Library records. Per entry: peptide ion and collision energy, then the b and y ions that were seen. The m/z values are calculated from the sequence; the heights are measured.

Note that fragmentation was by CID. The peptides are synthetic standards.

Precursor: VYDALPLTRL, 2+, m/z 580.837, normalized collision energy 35
263.139 50 b2
288.203 20 y2
300.197 20 y5^2
378.166 80 b3
389.251 30 y3
449.203 100 b4
449.771 50 y8^2
502.335 20 y4
515.290 310 b9^2
531.303 10 y9^2
562.287 649 b5
599.388 999 y5
712.472 100 y6
772.424 20 b7
783.509 60 y7
873.472 20 b8
898.536 160 y8
1029.573 10 b9

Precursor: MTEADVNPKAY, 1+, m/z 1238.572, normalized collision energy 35
381.213 50 y3
433.175 20 b4
478.266 410 y4
548.202 60 b5
592.309 170 y5
647.271 90 b6
691.377 220 y6
761.313 240 b7
806.404 50 y7
858.366 30 b8
877.441 120 y8
986.461 80 b9
1006.484 50 y9
1057.498 999 b10
1107.532 20 y10

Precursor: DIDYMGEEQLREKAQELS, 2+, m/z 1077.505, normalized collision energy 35
344.145 130 b3
476.235 30 y4
507.209 140 b4
537.301 10 y9^2
547.272 30 y5
601.330 10 y10^2
638.249 100 b5
665.852 10 y11^2
675.367 100 y6
695.271 50 b6
730.373 20 y12^2
740.325 10 b12^2
758.884 100 y13^2
804.410 90 y7
824.313 230 b7
839.891 130 b14^2
903.920 320 b15^2
905.936 999 y15^2
953.356 140 b8
960.511 370 y8
963.449 260 y16^2
968.441 589 b16^2
1019.991 589 y17^2
1024.983 689 b17^2
1081.414 40 b9
1194.498 230 b10
1201.654 160 y10
1330.696 200 y11
1350.599 330 b11
1459.739 50 y12
1479.642 360 b12
1516.760 270 y13
1607.737 400 b13
1647.801 90 y14
1678.774 180 b14
1806.833 10 b15

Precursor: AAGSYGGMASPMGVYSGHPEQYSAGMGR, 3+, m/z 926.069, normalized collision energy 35
450.198 20 b5
491.239 10 y5
507.220 10 b6
548.248 10 y10^2
564.241 10 b7
578.271 10 y6
616.777 10 y11^2
645.288 10 y12^2
688.804 30 y13^2
695.282 60 b8
741.335 10 y7
766.319 60 b9
770.336 160 y14^2
819.870 20 y15^2
841.359 30 b18^2
848.381 80 y16^2
853.351 80 b10
869.393 40 y8
889.885 20 b19^2
913.901 50 y17^2
962.427 819 y18^2
998.436 20 y9
1005.943 839 y19^2
1018.435 30 b21^2
1041.462 849 y20^2
1081.444 20 b12
1095.489 110 y10
1099.967 20 b22^2
1106.982 240 y21^2
1135.493 390 y22^2
1138.466 20 b13
1164.004 999 y23^2
1232.548 30 y11
1237.534 40 b14
1245.535 280 y24^2
1289.051 10 y25^2
1289.569 30 y12
1317.562 40 y26^2
1376.601 10 y13

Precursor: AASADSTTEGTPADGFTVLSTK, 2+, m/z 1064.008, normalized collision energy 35
335.193 40 y3
416.178 20 b5
448.277 100 y4
503.210 10 b6
547.345 70 y5
568.303 20 y11^2
604.257 30 b7
618.827 10 y12^2
648.393 100 y6
705.305 20 b8
711.859 30 y14^2
762.383 30 y15^2
795.461 30 y7
834.348 150 b9
852.483 160 y8
856.423 40 y17^2
891.369 30 b10
913.936 40 y18^2
949.455 40 y19^2
967.509 100 y9
992.417 280 b11
992.971 130 y20^2
1028.490 60 y21^2
1038.547 20 y10
1089.469 20 b12
1135.599 999 y11
1160.507 50 b13
1236.647 140 y12
1275.534 130 b14
1293.668 420 y13
1332.555 20 b15
1422.711 140 y14
1479.623 40 b16
1523.759 100 y15
1580.671 30 b17
1624.807 40 y16
1679.740 50 b18
1711.839 20 y17
1792.824 50 b19
1826.865 10 y18
1879.856 30 b20
1980.903 20 b21

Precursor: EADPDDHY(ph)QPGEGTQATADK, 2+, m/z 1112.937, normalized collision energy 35
434.225 20 y4
505.262 20 y5
633.320 20 y6
734.368 20 y7
780.279 20 b7
791.389 220 y8
849.344 160 y15^2
906.857 50 y16^2
920.432 20 y9
946.852 230 b17^2
955.384 999 y17^2
977.453 20 y10
1012.897 90 y18^2
1023.309 10 b8
1039.884 50 b19^2
1048.416 50 y19^2
1074.506 400 y11
1151.368 50 b9
1202.565 40 y12
1434.484 10 b12
1445.594 50 y13
1582.653 30 y14
1697.680 10 y15

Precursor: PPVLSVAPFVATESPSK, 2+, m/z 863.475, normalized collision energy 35
294.181 110 b3
331.198 110 y3
407.265 250 b4
409.716 40 y8^2
418.230 170 y4
483.251 40 y9^2
494.297 160 b5
531.777 60 y10^2
547.272 90 y5
567.295 60 y11^2
593.366 340 b6
616.830 70 y12^2
648.320 140 y6
660.346 80 y13^2
664.403 270 b7
716.888 160 y14^2
719.357 230 y7
761.456 90 b8
766.422 90 y15^2
814.948 120 y16^2
818.425 230 y8
908.524 80 b9
965.494 80 y9
1007.592 140 b10
1062.547 999 y10
1078.630 140 b11
1133.584 829 y11
1179.677 60 b12
1232.652 220 y12
1308.720 110 b13
1319.684 440 y13
1395.752 100 b14
1432.768 240 y14
1531.837 80 y15
1579.837 130 b16
1628.889 30 y16

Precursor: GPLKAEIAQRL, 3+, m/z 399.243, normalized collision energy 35
155.081 100 b2
208.634 40 y3^2
244.153 370 y4^2
268.166 80 b3
288.203 110 y2
298.674 90 b6^2
300.695 190 y5^2
355.216 250 b7^2
365.216 10 y6^2
390.734 280 b8^2
416.262 889 y3
454.764 40 b9^2
464.782 210 y8^2
467.298 40 b5
487.299 999 y4
521.324 699 y9^2
532.814 120 b10^2
569.851 20 y10^2
596.340 370 b6
600.383 90 y5
709.424 230 b7
780.461 20 b8
800.462 20 y7

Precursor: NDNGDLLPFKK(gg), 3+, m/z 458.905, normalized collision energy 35
230.077 30 b2
261.156 20 y1
317.190 999 y4^2
344.120 20 b3
373.732 50 y5^2
389.251 20 y2
401.142 40 b4
430.274 50 y6^2
487.787 10 y7^2
516.168 60 b5
536.319 50 y3
557.780 10 b10^2
573.319 70 y9^2
629.253 420 b6
630.833 100 y10^2
633.372 809 y4
742.337 150 b7
746.456 10 y5